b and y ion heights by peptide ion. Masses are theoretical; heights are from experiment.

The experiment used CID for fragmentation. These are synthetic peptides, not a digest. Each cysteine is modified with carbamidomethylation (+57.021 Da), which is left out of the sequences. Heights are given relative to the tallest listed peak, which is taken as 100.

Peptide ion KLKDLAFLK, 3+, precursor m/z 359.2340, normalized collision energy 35
591.386; 1 = y5
478.302; 4 = y4
474.300; 10 = y8²⁺
465.295; 1 = b8²⁺
408.753; 2 = b7²⁺
407.265; 6 = y3
353.710; 100 = y6²⁺
335.218; 2 = b6²⁺
299.700; 2 = b5²⁺
296.197; 1 = y5²⁺
260.197; 1 = y2
243.158; 1 = b4²⁺
147.113; 2 = y1

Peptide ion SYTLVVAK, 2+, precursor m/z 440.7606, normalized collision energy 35
734.408; 1 = b7
663.371; 2 = b6
630.419; 100 = y6
564.303; 3 = b5
529.371; 9 = y5
465.234; 2 = b4
416.287; 5 = y4
352.150; 5 = b3
317.218; 4 = y3
251.103; 36 = b2
218.150; 2 = y2

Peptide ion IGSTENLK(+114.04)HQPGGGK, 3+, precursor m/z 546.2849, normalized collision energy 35
762.382; 100 = y14²⁺
745.871; 2 = b14²⁺
733.871; 32 = y13²⁺
717.360; 2 = b13²⁺
715.362; 8 = b7
690.355; 13 = y12²⁺
680.347; 6 = y7
660.339; 2 = b11²⁺
639.831; 8 = y11²⁺
611.812; 3 = b10²⁺
575.310; 5 = y10²⁺
518.288; 4 = y9²⁺
479.254; 2 = b8²⁺
461.746; 4 = y8²⁺
415.230; 9 = y5
340.677; 3 = y7²⁺
258.145; 1 = b3
171.113; 2 = b2

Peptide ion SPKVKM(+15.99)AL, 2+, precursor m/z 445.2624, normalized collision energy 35
705.433; 11 = y6
687.386; 5 = b6
577.338; 15 = y5
540.350; 13 = b5
478.269; 14 = y4
412.255; 100 = b4
401.746; 25 = y7²⁺
379.715; 53 = b7²⁺
353.220; 92 = y6²⁺
350.174; 12 = y3
344.197; 21 = b6²⁺
313.187; 11 = b3
203.139; 3 = y2
185.092; 6 = b2

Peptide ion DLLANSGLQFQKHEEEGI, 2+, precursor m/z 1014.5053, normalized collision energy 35
1686.808; 4 = y15
1615.771; 5 = y14
1581.802; 4 = b14
1501.728; 8 = y13
1414.696; 7 = y12
1357.675; 3 = y11
1315.700; 2 = b12
1244.591; 5 = y10
1187.605; 3 = b11
1116.532; 12 = y9
1059.547; 3 = b10
969.464; 8 = y8
956.992; 100 = y17²⁺
948.958; 28 = b17²⁺
920.447; 29 = b16²⁺
912.479; 6 = b9
900.450; 17 = y16²⁺
855.926; 24 = b15²⁺
843.908; 11 = y15²⁺
841.405; 10 = y7
808.389; 7 = y14²⁺
791.405; 14 = b14²⁺
784.420; 4 = b8
751.368; 4 = y13²⁺
726.883; 1 = b13²⁺
713.310; 11 = y6
671.336; 1 = b7
614.314; 4 = b6
576.251; 1 = y5
413.239; 2 = b4
342.202; 3 = b3

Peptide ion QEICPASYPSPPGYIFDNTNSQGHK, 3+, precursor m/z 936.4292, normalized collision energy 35
1577.734; 1 = y14
1423.660; 1 = y12
1340.111; 1 = y24²⁺
1331.087; 2 = b24²⁺
1275.589; 20 = y23²⁺
1260.597; 4 = y11
1230.546; 1 = b11
1219.047; 35 = y22²⁺
1147.513; 6 = y10
1139.032; 100 = y21²⁺
1133.493; 8 = b10
1090.506; 4 = y20²⁺
1054.987; 23 = y19²⁺
1011.471; 39 = y18²⁺
1000.444; 6 = y9
949.408; 3 = b8
929.940; 2 = y17²⁺
885.417; 6 = y8
881.413; 5 = y16²⁺
837.897; 86 = y15²⁺
789.371; 7 = y14²⁺
786.345; 5 = b7
771.374; 5 = y7
740.844; 2 = y13²⁺
712.334; 2 = y12²⁺
699.313; 2 = b6
670.327; 3 = y6
630.802; 4 = y11²⁺
628.276; 2 = b5
574.260; 4 = y10²⁺
556.284; 2 = y5
531.223; 6 = b4
500.726; 1 = y9²⁺
469.252; 1 = y4
443.212; 5 = y8²⁺
371.193; 5 = b3
341.193; 2 = y3

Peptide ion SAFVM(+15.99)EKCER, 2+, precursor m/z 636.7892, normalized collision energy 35
1114.502; 4 = y8
1098.459; 9 = b9
969.417; 3 = b8
967.434; 14 = y7
868.365; 47 = y6
809.386; 4 = b7
721.330; 36 = y5
681.291; 8 = b6
593.273; 20 = y9²⁺
592.287; 36 = y4
557.755; 100 = y8²⁺
552.249; 3 = b5
549.733; 3 = b9²⁺
484.220; 33 = y7²⁺
464.192; 34 = y3
434.686; 15 = y6²⁺
405.213; 11 = b4
306.145; 25 = b3
304.162; 4 = y2